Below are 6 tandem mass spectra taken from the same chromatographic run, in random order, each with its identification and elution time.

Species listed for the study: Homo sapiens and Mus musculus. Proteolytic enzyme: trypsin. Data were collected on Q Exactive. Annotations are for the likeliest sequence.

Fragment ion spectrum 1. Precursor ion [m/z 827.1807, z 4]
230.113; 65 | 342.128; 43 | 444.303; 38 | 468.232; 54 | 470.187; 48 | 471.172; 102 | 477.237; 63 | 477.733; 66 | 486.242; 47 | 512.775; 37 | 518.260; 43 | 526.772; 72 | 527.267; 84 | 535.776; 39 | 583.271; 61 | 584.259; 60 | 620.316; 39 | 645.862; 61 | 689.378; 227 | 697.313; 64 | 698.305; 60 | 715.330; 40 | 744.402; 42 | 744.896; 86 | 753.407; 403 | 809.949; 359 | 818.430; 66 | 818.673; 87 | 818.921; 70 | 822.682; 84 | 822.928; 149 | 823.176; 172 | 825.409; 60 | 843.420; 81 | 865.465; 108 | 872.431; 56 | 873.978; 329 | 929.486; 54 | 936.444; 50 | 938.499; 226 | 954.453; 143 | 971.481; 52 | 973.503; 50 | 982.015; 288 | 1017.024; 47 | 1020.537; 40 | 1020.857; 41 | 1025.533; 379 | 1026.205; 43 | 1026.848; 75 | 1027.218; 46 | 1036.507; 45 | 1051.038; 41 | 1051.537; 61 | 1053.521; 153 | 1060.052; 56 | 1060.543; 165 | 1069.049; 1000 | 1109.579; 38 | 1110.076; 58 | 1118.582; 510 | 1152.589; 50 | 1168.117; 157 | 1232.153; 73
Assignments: 444.303: y3, 645.862: y10(2+), 689.378: y11(2+), 753.407: y12(2+), 809.949: y13(2+), 873.978: y14(2+), 938.499: y15(2+), 982.015: y16(2+), 1025.533: y17(2+), 1069.049: y18(2+), 1118.582: y19(2+), 1168.117: y20(2+), 1232.153: y21(2+), 230.113: b2, 715.330: b6, 744.402: y12-H2O(2+), 744.896: y12-NH3(2+), 865.465: y14-NH3(2+), 929.486: y15-H2O(2+), 973.503: y16-NH3(2+), 1017.024: y17-NH3(2+), 1060.052: y18-H2O(2+), 1060.543: y18-NH3(2+), 1109.579: y19-H2O(2+), 1110.076: y19-NH3(2+), 342.128: b3-NH3, 470.187: b4-H2O, 471.172: b4-NH3, 583.271: b5-H2O, 584.259: b5-NH3, 697.313: b6-H2O, 698.305: b6-NH3
Plausible peptides:
- QTEELNQQVVSSSEQLQSYQAEIIELRR - 0.90
Recorded at 129.7 min

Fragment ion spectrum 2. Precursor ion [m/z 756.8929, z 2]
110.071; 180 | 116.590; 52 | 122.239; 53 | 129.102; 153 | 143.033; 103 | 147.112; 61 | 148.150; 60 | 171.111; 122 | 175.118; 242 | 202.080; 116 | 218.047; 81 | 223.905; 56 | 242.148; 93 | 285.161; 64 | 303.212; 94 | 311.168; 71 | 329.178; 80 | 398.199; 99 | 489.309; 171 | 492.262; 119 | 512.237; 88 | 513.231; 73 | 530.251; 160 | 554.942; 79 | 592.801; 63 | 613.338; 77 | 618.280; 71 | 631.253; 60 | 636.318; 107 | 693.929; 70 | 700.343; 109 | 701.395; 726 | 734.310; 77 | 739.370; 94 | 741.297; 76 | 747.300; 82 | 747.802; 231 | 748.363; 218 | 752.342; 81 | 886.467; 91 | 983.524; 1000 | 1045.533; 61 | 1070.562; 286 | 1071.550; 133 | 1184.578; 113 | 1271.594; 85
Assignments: 175.118: y1, 303.212: y2, 489.309: y4, 701.395: y6, 886.467: y8, 983.524: y9, 492.262: y9(2+), 1070.562: y10, 1184.578: y11, 592.801: y11(2+), 636.318: y12(2+), 700.343: y14(2+), 171.111: b2, 242.148: b3, 329.178: b4, 530.251: b6, 311.168: b4-H2O, 512.237: b6-H2O, 513.231: b6-NH3, 748.363: prec-NH3(2+), 202.080: internal SN
Plausible peptides:
- LGASNSPGQPN[Deamidated]SVKR - 0.98
Recorded at 40.2 min

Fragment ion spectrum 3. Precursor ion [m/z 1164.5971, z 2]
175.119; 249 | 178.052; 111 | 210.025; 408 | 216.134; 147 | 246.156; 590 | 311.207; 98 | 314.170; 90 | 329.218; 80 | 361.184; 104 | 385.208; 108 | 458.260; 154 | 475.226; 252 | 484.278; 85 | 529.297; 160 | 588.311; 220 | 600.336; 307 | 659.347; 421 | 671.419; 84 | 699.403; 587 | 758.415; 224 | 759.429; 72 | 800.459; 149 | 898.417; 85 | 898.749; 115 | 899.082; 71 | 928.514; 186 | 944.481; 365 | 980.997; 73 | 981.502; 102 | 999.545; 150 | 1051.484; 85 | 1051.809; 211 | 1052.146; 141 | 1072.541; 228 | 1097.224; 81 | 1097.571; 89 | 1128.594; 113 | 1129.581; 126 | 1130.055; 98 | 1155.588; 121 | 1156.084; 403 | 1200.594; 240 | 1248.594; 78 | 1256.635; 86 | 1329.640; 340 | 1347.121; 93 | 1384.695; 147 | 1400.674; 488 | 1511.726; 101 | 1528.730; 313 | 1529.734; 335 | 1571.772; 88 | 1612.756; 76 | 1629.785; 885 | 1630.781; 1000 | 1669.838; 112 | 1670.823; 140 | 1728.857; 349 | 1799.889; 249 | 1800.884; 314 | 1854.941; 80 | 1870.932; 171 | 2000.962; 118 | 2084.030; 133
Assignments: 175.119: y1, 246.156: y2, 361.184: y3, 475.226: y4, 588.311: y5, 659.347: y6, 758.415: y7, 944.481: y9, 1072.541: y10, 1200.594: y11, 1329.640: y12, 1400.674: y13, 1528.730: y14, 1629.785: y15, 1728.857: y16, 1799.889: y17, 1870.932: y18, 216.134: b2, 329.218: b3, 458.260: b4, 529.297: b5, 600.336: b6, 699.403: b7, 800.459: b8, 928.514: b9, 999.545: b10, 1128.594: b11, 1256.635: b12, 1384.695: b13, 1669.838: b16, 1612.756: y15-NH3, 311.207: b3-H2O, 1155.588: prec-H2O(2+), 1156.084: prec-NH3(2+), 314.170: internal LEA, 385.208: internal LEAA, 1529.734: y14 M+1, 1630.781: y15 M+1, 1800.884: y17 M+1
Plausible peptides:
- SKLEAAVTQAEQQGEVALNDAR - 0.99
Recorded at 129.9 min

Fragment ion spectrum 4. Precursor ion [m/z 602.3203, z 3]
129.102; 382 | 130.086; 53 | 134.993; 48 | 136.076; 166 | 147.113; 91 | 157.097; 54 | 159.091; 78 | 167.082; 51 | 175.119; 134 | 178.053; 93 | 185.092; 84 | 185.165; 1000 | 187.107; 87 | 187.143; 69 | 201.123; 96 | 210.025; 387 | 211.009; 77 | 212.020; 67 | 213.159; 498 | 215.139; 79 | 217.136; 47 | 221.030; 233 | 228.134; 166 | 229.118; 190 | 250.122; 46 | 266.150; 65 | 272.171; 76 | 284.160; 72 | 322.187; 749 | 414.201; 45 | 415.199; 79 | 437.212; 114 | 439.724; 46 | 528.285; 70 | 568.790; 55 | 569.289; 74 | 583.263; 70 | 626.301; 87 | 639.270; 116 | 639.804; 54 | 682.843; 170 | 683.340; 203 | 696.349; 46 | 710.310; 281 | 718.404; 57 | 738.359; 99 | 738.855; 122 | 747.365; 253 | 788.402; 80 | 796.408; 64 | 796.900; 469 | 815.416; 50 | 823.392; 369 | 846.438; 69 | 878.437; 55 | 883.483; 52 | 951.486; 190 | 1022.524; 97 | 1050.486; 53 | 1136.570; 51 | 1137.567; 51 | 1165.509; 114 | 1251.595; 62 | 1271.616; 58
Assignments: 175.119: y1, 322.187: y2, 437.212: y3, 639.270: y5, 710.310: y6, 823.392: y7, 951.486: y8, 1022.524: y9, 1136.570: y10, 568.790: y10(2+), 1251.595: y11, 626.301: y11(2+), 682.843: y12(2+), 747.365: y13(2+), 796.900: y14(2+), 846.438: y15(2+), 213.159: b2, 738.359: y13-H2O(2+), 738.855: y13-NH3(2+), 185.165: a2, 201.123: internal VQ[Deamidated]-CO, 229.118: internal VQ[Deamidated], 414.201: internal IDNA, 569.289: y10(2+) M+1, 683.340: y12(2+) M+1, 1137.567: y10 M+1
Plausible peptides:
- LVVQ[Deamidated]IDNAKLASDDFR - 0.98
Recorded at 112.6 min

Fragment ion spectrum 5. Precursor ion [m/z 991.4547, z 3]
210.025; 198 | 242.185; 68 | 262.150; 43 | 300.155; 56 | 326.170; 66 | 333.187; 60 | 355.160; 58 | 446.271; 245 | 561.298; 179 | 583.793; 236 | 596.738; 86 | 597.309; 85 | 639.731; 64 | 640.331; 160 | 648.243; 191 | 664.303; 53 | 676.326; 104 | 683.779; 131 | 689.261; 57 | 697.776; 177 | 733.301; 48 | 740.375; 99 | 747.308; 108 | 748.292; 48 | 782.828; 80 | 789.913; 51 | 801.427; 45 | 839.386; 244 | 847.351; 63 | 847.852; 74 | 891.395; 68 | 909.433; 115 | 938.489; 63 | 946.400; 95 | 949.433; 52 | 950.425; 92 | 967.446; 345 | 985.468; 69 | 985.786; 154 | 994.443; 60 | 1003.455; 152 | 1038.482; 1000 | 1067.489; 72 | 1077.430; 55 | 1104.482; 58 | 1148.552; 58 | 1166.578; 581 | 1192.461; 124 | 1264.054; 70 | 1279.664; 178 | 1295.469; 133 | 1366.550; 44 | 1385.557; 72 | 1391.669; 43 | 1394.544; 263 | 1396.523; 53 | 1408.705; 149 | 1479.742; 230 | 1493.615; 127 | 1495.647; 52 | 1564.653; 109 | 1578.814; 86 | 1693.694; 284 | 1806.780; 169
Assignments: 262.150: y2, 333.187: y3, 446.271: y4, 561.298: y5, 676.326: y6, 839.386: y7, 967.446: y8, 1038.482: y9, 1166.578: y10, 583.793: y10(2+), 1279.664: y11, 640.331: y11(2+), 1408.705: y12, 1479.742: y13, 740.375: y13(2+), 1578.814: y14, 789.913: y14(2+), 909.433: y24(3+), 946.400: b8, 1192.461: b10, 596.738: b10(2+), 1295.469: b11, 648.243: b11(2+), 1394.544: b12, 697.776: b12(2+), 1493.615: b13, 747.308: b13(2+), 1564.653: b14, 782.828: b14(2+), 1693.694: b15, 847.351: b15(2+), 1806.780: b16, 1003.455: b18(2+), 1067.489: b19(2+), 1264.054: b22(2+), 949.433: y8-H2O, 950.425: y8-NH3, 1391.669: y12-NH3, 639.731: b11-NH3(2+), 689.261: b12-NH3(2+), 1366.550: a12, 985.786: prec-NH3(3+), 242.185: internal IK, 300.155: internal VAE, 847.852: b15(2+) M+1
Plausible peptides:
- MDNSRDLNMDCVVAEIKAQYDDIASR - 0.99
Recorded at 137.3 min

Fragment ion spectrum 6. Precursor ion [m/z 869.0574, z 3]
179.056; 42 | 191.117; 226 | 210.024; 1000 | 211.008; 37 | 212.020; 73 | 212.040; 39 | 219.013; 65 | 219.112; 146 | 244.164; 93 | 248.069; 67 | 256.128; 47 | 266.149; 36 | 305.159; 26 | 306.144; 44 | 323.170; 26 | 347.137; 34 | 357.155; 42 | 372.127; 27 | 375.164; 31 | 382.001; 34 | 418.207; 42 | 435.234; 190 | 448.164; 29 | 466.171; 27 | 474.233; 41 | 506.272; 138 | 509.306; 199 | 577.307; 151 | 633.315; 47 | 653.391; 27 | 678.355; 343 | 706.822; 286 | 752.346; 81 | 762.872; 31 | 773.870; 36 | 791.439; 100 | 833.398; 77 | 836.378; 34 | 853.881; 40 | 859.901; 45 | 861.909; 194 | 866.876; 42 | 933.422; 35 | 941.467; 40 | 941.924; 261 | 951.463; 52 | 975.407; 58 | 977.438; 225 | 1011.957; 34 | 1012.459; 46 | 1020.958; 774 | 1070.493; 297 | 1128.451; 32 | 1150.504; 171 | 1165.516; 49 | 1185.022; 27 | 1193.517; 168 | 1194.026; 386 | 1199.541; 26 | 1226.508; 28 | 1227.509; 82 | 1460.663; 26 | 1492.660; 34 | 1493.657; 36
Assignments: 435.234: y3, 506.272: y4, 577.307: y5, 678.355: y6, 791.439: y7, 951.463: y8, 706.822: y12(2+), 833.398: y14(2+), 861.909: y15(2+), 941.924: y16(2+), 977.438: y17(2+), 1020.958: y18(2+), 1070.493: y19(2+), 1150.504: y20(2+), 1194.026: y21(2+), 219.112: b2, 306.144: b3, 466.171: b4, 1193.517: b11, 752.346: b14(2+), 418.207: y3-NH3, 1011.957: y18-H2O(2+), 1185.022: y21-H2O(2+), 448.164: b4-H2O, 191.117: a2, 1165.516: a11, 248.069: internal SC[Carbamidomethyl], 347.137: internal SC[Carbamidomethyl]V, 1012.459: y18-H2O(2+) M+1
Plausible peptides:
- AFSC[Carbamidomethyl]VSAC[Carbamidomethyl]GPRPGRC[Trioxidation]C[Carbamidomethyl]ITAAPYR - 0.90
Recorded at 93.0 min